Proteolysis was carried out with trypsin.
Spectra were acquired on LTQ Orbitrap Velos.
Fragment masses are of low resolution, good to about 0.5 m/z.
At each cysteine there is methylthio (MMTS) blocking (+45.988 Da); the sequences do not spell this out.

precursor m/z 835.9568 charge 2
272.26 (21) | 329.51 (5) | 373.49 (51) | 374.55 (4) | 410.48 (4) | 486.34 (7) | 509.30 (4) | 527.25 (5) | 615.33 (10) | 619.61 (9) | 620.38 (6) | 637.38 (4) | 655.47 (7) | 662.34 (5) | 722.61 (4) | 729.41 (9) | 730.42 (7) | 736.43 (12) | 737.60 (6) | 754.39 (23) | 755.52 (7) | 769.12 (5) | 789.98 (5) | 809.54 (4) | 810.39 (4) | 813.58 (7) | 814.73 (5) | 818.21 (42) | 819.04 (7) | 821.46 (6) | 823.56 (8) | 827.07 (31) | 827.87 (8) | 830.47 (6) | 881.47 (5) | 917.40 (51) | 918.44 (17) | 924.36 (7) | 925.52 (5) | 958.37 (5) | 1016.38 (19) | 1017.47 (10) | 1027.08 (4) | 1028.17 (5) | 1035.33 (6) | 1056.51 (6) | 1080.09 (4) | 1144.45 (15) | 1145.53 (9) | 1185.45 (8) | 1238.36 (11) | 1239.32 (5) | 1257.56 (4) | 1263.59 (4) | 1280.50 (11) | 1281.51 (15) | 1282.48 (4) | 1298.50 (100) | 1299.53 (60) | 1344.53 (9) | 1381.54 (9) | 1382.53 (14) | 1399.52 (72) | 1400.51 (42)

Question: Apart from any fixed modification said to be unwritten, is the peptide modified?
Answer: No, none to report.

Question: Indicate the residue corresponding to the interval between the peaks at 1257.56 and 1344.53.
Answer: The gap amounts to 86.97; the matching residue is serine (S) at residue mass 87.03.

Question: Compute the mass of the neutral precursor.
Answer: The value is 1669.899 Da, the product of (m/z − 1.00728) and 2.

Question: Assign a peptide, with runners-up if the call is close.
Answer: GGIVSLQVSTNEITPR
Assignment confidence: confident
Lower-ranked matches: nothing close

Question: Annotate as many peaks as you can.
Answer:
| m/z | ion |
|---|---|
| 272.26 | y_2 |
| 373.49 | y_3 |
| 374.55 | y_3 iso1 |
| 486.34 | y_4 |
| 509.30 | b_6-H2O |
| 527.25 | b_6 |
| 615.33 | y_5 |
| 637.38 | b_7-H2O |
| 655.47 | b_7 |
| 722.61 | y_13 2+ |
| 729.41 | y_6 |
| 736.43 | b_8-H2O |
| 737.60 | b_8-H2O iso1 |
| 754.39 | b_8 |
| 755.52 | b_8 iso1 |
| 823.56 | b_9-H2O |
| 827.07 | prec-H2O 2+ |
| 830.47 | y_7 |
| 917.40 | y_8 |
| 918.44 | y_8 iso1 |
| 924.36 | b_10-H2O |
| 1016.38 | y_9 |
| 1017.47 | y_9 iso1 |
| 1056.51 | b_11 |
| 1144.45 | y_10 |
| 1145.53 | y_10 iso1 |
| 1185.45 | b_12 |
| 1257.56 | y_11 |
| 1280.50 | b_13-H2O |
| 1281.51 | b_13-NH3 |
| 1282.48 | b_13-NH3 iso1 |
| 1298.50 | b_13 |
| 1299.53 | b_13 iso1 |
| 1344.53 | y_12 |
| 1381.54 | b_14-H2O |
| 1382.53 | b_14-NH3 |
| 1399.52 | b_14 |
| 1400.51 | b_14 iso1 |

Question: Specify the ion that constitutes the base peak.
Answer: Identity of m/z 1298.50: b_13 - the first 13 residues (GGIVSLQVSTNEI), charge 1+.

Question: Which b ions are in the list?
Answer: b6, b7, b8, b11, b12, b13 and b14.